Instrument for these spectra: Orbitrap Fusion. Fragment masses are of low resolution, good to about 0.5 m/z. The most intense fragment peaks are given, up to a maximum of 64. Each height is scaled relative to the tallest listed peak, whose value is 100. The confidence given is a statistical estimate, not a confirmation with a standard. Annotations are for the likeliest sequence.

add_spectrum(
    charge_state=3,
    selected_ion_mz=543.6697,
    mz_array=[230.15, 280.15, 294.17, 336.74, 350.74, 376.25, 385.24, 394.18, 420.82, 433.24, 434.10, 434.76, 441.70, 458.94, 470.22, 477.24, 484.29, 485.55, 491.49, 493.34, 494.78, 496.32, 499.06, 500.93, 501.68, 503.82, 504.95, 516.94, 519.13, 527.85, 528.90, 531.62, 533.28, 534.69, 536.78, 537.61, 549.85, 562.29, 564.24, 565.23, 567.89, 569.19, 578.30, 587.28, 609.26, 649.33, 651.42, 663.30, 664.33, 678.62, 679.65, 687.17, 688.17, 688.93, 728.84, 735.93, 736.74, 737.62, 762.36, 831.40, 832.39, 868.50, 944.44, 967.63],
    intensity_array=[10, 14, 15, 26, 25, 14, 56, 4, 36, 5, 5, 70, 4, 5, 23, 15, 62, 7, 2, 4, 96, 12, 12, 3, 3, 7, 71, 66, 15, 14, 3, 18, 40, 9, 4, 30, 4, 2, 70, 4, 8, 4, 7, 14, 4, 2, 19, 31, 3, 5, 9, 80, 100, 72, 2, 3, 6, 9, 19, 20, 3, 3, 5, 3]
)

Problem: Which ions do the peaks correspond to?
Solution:
y1	376.25
y2	477.24
y3	564.24
y4	663.30
y5	762.36
b1	587.28
b1 2+	294.17
b2 2+	350.74
b5 2+	533.28
y6-H3PO4	831.40
y7-H3PO4	944.44
b3-H3PO4 2+	385.24
b4-H3PO4	868.50
b4-H3PO4 2+	434.76
b5-H3PO4	967.63
b6-H3PO4 2+	527.85
b6-H2O 2+	567.89
b7-H3PO4 2+	578.30
b5-H3PO4 2+ or b4 2+	484.29
prec-H2O 3+	537.61
y3 isotope	565.23
y4 isotope	664.33
y6-H3PO4 isotope	832.39

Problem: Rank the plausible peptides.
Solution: [+229.1629]-K[+229.1629]IS[+79.9663]VVSTK[+229.1629]
Certainty: very strong, 99%

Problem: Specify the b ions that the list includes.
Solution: b1, b2 and b5.

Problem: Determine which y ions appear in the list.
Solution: y1, y2, y3, y4 and y5.